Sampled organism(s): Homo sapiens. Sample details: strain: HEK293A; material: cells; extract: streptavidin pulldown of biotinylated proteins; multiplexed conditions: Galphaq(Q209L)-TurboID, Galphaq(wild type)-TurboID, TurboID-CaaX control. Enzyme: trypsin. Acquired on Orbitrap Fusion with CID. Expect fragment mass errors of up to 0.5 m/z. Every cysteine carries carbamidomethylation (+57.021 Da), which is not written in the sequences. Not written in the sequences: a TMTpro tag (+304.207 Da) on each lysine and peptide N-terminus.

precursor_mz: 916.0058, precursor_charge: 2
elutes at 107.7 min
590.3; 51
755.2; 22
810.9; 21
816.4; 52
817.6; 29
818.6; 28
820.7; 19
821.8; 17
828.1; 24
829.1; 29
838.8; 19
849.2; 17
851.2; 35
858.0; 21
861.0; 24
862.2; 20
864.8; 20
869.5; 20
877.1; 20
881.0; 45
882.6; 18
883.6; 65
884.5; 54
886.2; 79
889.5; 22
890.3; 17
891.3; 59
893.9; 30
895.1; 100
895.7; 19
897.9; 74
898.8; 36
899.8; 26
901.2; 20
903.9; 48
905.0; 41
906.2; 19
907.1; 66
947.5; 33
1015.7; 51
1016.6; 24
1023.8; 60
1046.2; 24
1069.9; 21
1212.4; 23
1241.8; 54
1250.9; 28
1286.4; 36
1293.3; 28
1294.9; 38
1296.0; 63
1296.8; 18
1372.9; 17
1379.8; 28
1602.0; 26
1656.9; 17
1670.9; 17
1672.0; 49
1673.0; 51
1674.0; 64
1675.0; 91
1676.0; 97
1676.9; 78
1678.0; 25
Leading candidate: FKMPEMHFR
Reliability: very strong
Molecular formula: C72[13C]14H133N17[15N]4O18S2 | Explained intensity: 19% | Bond coverage: 6 of 8 | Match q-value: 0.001 | Protein: Neuroblast differentiation-associated protein AHNAK (AHNAK, Q09666) | Species: Homo sapiens | Precursor neutral mass: 1829.997 Da | Stretches of unproven order: P4-E5, H7-F8
Ion assignments:
ion	m/z
y_4	590.3
y_6	816.4
y_7	947.5
y_8	1379.8
b_3	1015.7
b_5	1241.8
b_6	1372.9
b_8	1656.9
b_8^2	829.1
prec-H2O^2	907.1
y_6+i	817.6
b_3+i	1016.6